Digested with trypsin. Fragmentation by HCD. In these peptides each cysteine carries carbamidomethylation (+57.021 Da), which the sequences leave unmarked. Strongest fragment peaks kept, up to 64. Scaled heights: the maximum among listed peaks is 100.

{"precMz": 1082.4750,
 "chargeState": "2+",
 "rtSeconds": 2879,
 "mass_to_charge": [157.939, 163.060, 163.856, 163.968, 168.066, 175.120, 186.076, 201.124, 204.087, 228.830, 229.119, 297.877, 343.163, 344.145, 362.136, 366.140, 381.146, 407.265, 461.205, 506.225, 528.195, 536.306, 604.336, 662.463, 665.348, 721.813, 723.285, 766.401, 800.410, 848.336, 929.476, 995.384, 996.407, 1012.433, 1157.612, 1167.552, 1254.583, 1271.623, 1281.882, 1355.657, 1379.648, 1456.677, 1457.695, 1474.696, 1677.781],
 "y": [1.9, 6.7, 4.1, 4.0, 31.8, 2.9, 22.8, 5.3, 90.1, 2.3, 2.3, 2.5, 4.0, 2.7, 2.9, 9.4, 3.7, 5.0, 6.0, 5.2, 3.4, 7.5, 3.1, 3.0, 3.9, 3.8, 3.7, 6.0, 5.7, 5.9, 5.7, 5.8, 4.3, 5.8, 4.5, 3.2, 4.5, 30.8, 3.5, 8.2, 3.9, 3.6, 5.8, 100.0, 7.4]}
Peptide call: DLN(HexNAc2Hex3)YTEEFIK
Certainty: 90%
Modified residues: an N-glycan of composition HexNAc2Hex3 on N3; Calculated mass: 2162.9254 Da; Precursor mass error: +4.7 ppm; Matched intensity: 78%; Backbone bonds with an ion: 7 of 9; Neutral mass: 2162.935 Da
Fragment matches: {"1474.696": "Y1", "204.087": "oxonium HexNAc", "168.066": "oxonium HexNAc-2H2O", "1271.623": "Y0", "186.076": "oxonium HexNAc-H2O", "366.140": "oxonium HexHexNAc", "536.306": "y(4)", "1677.781": "Y2", "766.401": "y(6)", "848.336": "b(7)-NH3", "1012.433": "b(8)", "995.384": "b(8)-NH3", "929.476": "y(7)", "201.124": "a(2)", "506.225": "b(4)", "407.265": "y(3)", "343.163": "b(3)", "665.348": "y(5)", "528.195": "oxonium Hex2HexNAc", "229.119": "b(2)"}